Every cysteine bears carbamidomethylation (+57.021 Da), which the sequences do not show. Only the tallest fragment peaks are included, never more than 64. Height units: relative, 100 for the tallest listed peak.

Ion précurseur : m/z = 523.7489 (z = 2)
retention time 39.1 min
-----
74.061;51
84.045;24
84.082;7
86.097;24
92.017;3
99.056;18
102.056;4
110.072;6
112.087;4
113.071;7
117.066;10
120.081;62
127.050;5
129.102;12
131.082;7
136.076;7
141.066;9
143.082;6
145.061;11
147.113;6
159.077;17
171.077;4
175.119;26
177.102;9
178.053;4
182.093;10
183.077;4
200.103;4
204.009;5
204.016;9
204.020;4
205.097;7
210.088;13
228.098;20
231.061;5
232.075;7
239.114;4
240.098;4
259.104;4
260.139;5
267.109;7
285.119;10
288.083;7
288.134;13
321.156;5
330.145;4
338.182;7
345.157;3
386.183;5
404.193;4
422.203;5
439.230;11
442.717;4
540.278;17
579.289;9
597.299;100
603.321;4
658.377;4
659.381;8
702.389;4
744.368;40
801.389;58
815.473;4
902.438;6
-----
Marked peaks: 175.119: y1 +R, 338.182: y2 +Y, 439.230: y3 +T, 540.278: y4 +T, 597.299: y5 +G, 744.368: y6 +F, 801.389: y7 +G, 902.438: y8 +T, 145.061: b2 +GS, 321.156: y2-17, 422.203: y3-17, 579.289: y5-18, 442.717: y8-18^2, 127.050: b2-18, 228.098: b3-18, 285.119: b4-18, 117.066: a2, 131.082: internal TG-28, 141.066: internal TG-18, 159.077: internal TG, 177.102: internal GF-28, 205.097: internal GF, 74.061: immonium T, 112.087: immonium R-17, 120.081: immonium F, 136.076: immonium Y
Peptide: GSTGFGTTYR (0.99)
PTMs: none; Mass error: +0.4 ppm; Share of listed intensity explained: 66%; Order not fixed by the main ion series: G1-S2

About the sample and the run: Cleavage enzyme: trypsin. The peptides were measured on Q Exactive.